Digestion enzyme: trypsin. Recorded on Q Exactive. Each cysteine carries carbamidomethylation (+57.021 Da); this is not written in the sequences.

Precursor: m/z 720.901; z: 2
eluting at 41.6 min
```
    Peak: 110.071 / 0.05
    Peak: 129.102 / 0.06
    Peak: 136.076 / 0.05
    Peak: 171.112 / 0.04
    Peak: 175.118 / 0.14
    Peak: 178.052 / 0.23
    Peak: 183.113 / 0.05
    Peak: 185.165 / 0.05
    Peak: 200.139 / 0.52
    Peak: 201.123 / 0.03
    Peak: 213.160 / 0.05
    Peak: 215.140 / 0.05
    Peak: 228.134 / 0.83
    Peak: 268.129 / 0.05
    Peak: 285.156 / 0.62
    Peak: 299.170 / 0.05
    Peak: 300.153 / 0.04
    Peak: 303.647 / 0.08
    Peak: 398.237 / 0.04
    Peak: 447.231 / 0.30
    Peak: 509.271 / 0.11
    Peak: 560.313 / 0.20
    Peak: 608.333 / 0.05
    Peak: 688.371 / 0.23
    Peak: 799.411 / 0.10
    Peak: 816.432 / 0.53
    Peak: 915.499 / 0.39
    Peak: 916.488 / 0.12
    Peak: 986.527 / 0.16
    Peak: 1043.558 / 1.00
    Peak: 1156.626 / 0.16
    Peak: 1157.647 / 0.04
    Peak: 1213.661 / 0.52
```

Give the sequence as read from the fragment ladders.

Precursor record: m/z 720.901 | charge 2+ | neutral mass 1439.787 Da.

In the y series, reading runs from the C-terminus and begins at water plus a proton (19.018):
y1 175.118: +156.100 = R
y? 447.231: +272.113 = a gap, not read here
y? 560.313: +113.082 = L/I
y? 688.371: +128.058 = Q
y? 816.432: +128.061 = Q
y? 915.499: +99.067 = V
y? 986.527: +71.028 = A
y? 1043.558: +57.031 = G
y? 1156.626: +113.068 = L/I
y? 1213.661: +57.035 = G
What remains between the final y ion and the whole peptide (MH+)? 227.13 = possibly A + R, or L/I + N, or Q + V

b ions read from the N-terminal end; the starting point is a proton (1.007):
b2 228.134: +227.127 = possibly A + R, or L/I + N, or Q + V
b3 285.156: +57.022 = G
b4 398.237: +113.081 = L/I

What the steps support is <gap 227.127>GLGAVQQL<gap 272.113>R; they leave the rest open. L = Leu or Ile.

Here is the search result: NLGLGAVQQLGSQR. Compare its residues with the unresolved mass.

Gap 227.127 -> NL (227.127)
Gap 272.113 -> GSQ (272.112)
The peptide's calculated mass is 1439.784 Da.

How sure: 0.99
Peak assignments: 171.11 = int LG; 175.12 = y1; 200.14 = a2; 228.13 = b2; 268.13 = b3-17; 285.16 = b3; 299.17 = int AVQ; 398.24 = b4; 447.23 = y4; 509.27 = b6-17; 560.31 = y5; 608.33 = b7-17; 688.37 = y6; 799.41 = y7-17; 816.43 = y7; 915.50 = y8; 986.53 = y9; 1043.56 = y10; 1156.63 = y11; 1213.66 = y12